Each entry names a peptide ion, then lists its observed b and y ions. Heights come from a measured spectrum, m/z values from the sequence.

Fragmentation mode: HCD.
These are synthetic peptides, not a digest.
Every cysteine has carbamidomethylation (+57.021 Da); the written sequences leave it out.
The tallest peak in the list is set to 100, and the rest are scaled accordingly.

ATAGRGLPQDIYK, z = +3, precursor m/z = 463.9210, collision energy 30
147.113 19 y1
173.092 17 b2
310.176 26 y2
382.203 14 y6++
423.260 9 y3
514.273 3 b6
538.287 10 y4
573.817 16 y10++
609.336 100 y11++
627.357 10 b7
659.859 35 y12++
666.346 5 y5
763.398 20 y6
933.504 1 y8

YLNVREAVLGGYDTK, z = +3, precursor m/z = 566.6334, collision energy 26
147.113 3 y1
248.160 19 y2
277.155 12 b2
363.187 3 y3
377.193 11 y7++
388.208 2 b6++
391.198 3 b3
423.727 12 b7++
473.261 6 b8++
526.251 2 y4
529.803 2 b9++
583.272 11 y5
604.817 4 y11++
640.294 70 y6
646.367 1 b5
654.351 8 y12++
711.373 100 y13++
753.378 36 y7
767.915 23 y14++
775.410 2 b6
846.447 19 b7
852.446 5 y8
945.515 38 b8
1058.599 3 b9

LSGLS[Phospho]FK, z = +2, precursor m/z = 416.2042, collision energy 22
147.113 3 y1
201.123 56 b2
258.145 2 b3
294.181 7 y2
359.662 3 y6++
461.180 5 y3
574.264 2 y4
631.285 68 y5
718.317 100 y6

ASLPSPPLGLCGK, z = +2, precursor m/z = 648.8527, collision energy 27
159.076 2 b2
204.134 1 y2
272.160 3 b3
364.165 3 y3
369.213 1 b4
372.707 1 y7++
421.234 88 y8++
456.245 2 b5
464.750 4 y9++
513.276 100 y10++
534.270 3 y5
569.818 20 y11++
744.407 8 y7
841.460 45 y8
928.492 14 y9
1025.545 56 y10

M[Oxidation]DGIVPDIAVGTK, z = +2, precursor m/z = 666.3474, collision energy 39
147.113 11 y1
248.160 6 y2
263.070 100 b2
305.182 32 y3
320.091 83 b3
400.729 5 y8++
404.250 34 y4
433.175 17 b4
475.287 25 y5
532.244 2 b5
588.372 16 y6
703.398 5 y7
800.451 56 y8
899.520 17 y9
1069.625 2 y11

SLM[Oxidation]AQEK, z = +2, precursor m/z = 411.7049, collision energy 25
147.113 4 y1
201.123 24 b2
276.155 4 y2
311.647 7 y5++
348.159 4 b3
368.189 13 y6++
404.214 3 y3
475.251 31 y4
622.286 100 y5
735.371 2 y6